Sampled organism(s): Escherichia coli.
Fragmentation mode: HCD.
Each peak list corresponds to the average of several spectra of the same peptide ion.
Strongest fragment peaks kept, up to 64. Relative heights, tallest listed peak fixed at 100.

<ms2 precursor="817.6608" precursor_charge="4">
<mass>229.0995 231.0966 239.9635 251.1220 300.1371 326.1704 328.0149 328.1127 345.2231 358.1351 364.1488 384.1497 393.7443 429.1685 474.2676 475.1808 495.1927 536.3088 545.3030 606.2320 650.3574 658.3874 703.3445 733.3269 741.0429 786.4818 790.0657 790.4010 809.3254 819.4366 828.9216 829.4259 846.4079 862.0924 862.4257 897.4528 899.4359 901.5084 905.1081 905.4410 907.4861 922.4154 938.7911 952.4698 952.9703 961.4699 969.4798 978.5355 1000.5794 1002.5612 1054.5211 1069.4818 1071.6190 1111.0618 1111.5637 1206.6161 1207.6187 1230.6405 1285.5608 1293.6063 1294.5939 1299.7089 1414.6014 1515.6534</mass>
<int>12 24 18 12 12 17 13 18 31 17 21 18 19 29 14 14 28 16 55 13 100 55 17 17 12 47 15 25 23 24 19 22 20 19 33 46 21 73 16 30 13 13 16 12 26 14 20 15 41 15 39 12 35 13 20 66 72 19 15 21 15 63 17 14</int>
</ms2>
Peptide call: P[Oxidation]ARITESEFLWQHNQDPMAVDKLAEGIR
Estimated probability: 0.75
Other possibilities: PARITESEFLW[Oxidation]QHNQDPMAVDKLAEGIR (prob. 0.20)
Fragment matches under the best match: 345.22 is y3; 474.27 is y4; 545.30 is y5; 658.39 is y6; 786.48 is y7; 393.74 is y7^2; 901.51 is y8; 1000.58 is y9; 1071.62 is y10; 536.31 is y10^2; 1299.71 is y12; 650.36 is y12^2; 828.92 is y15^2; 897.45 is y16^2; 1054.52 is y18^2; 703.34 is y18^3; 1111.06 is y19^2; 741.04 is y19^3; 790.07 is y20^3; 862.09 is y22^3; 905.11 is y23^3; 938.79 is y24^3; 952.47 is y17-18^2; 952.97 is y17-17^2; 229.10 is internal PM; 231.10 is internal TE; 300.14 is internal PMA; 358.14 is internal NQD; 364.15 is internal SEF; 495.19 is internal HNQD; 790.40 is y20^3+i; 829.43 is y15^2+i; 862.43 is y22^3+i; 905.44 is y23^3+i; 1111.56 is y19^2+i